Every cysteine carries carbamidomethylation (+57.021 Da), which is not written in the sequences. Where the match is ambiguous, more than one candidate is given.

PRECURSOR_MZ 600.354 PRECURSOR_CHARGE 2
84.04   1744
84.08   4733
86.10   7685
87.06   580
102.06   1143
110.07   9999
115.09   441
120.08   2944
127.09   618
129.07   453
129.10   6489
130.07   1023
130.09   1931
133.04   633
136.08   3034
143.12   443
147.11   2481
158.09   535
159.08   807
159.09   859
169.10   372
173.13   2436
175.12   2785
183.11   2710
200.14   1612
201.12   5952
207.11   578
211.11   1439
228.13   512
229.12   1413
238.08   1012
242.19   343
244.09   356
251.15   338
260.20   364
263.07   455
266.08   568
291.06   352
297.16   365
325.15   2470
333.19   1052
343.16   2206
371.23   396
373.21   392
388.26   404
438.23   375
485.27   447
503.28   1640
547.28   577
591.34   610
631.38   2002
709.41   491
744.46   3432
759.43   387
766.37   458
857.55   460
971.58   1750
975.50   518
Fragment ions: {"84.04": "immonium E-H2O", "84.08": "immonium K-NH3", "86.10": "immonium L/I", "87.06": "immonium N", "102.06": "a1+", "129.10": "y1-H2O+", "130.09": "y1-NH3+", "147.11": "y1+", "200.14": "int NI-CO", "201.12": "a2+", "211.11": "b2-H2O+", "228.13": "int NI", "229.12": "b2+", "242.19": "y2-H2O+", "244.09": "int DQ", "260.20": "y2+", "325.15": "b3-H2O+", "343.16": "b3+", "371.23": "y3-NH3+", "388.26": "y3+", "438.23": "b4-H2O+", "485.27": "y4-H2O+", "503.28": "y4+", "631.38": "y5+", "744.46": "y6+", "857.55": "y7+", "971.58": "y8+"}
Best match: EVNILKDQLK
Probability correct: 99%
Elemental formula: C53H94N14O17; Monoisotopic mass: 1198.6921 Da; Matched intensity: 59%; Protein match: C1q domain-containing protein (DPMN_133695, A0A9D4FVU6); Location: 137-146; Organism: Dreissena polymorpha

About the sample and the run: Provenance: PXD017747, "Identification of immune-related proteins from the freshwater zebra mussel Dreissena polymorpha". Derived from Dreissena polymorpha. Cleaved with trypsin. The experiment used Q Exactive HF as its mass spectrometer.